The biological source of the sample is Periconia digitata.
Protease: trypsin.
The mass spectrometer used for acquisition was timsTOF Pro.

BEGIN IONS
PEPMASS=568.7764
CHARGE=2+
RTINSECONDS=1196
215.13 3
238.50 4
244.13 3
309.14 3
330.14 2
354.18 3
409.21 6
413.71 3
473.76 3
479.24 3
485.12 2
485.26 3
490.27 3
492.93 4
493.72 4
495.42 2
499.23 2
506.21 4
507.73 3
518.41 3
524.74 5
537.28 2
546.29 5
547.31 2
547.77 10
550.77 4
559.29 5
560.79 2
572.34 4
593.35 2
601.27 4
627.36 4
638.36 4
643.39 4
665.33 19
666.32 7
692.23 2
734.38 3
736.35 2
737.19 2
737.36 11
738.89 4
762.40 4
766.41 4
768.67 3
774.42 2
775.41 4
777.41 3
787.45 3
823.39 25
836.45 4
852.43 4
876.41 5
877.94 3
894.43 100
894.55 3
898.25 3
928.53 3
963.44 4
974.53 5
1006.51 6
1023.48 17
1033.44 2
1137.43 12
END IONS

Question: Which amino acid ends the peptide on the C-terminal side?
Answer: R (arginine).

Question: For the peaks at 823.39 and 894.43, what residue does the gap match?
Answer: The distance between the peaks is 71.04, which fits the residue mass of alanine (A), 71.04.

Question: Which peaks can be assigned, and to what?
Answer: [(665.33, "y5"), (736.35, "y6"), (823.39, "y7"), (894.43, "y8"), (1023.48, "y9"), (601.27, "b6"), (876.41, "y8-H2O"), (215.13, "a2")]

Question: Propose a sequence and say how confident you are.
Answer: LEASAEFVDR 99%

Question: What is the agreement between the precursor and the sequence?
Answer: From the calculated m/z, 568.7828, an error of -11.2 ppm follows.

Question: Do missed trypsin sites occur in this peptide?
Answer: Count: 0.

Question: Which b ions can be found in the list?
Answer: b6.

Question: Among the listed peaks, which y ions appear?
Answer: y5, y6, y7, y8 and y9.